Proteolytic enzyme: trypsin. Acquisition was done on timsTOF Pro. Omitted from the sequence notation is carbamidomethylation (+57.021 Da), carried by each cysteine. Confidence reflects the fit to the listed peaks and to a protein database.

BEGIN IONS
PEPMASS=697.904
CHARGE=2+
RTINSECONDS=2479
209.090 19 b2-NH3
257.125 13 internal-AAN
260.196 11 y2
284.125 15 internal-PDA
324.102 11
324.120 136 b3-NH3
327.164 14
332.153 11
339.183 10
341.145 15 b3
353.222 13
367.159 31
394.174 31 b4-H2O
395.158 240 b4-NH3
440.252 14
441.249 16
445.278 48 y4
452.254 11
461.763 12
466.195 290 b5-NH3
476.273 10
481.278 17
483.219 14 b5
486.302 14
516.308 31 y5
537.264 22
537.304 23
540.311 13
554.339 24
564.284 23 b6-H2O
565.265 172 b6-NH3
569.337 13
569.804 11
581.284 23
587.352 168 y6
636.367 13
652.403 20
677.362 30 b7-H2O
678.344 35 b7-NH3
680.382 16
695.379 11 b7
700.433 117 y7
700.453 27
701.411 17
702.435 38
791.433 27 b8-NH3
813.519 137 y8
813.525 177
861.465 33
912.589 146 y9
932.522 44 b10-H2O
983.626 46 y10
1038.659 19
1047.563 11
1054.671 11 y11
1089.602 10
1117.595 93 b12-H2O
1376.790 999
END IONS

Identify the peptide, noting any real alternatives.
QPDAAVLIAANALK 99%

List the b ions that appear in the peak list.
b3, b5 and b7.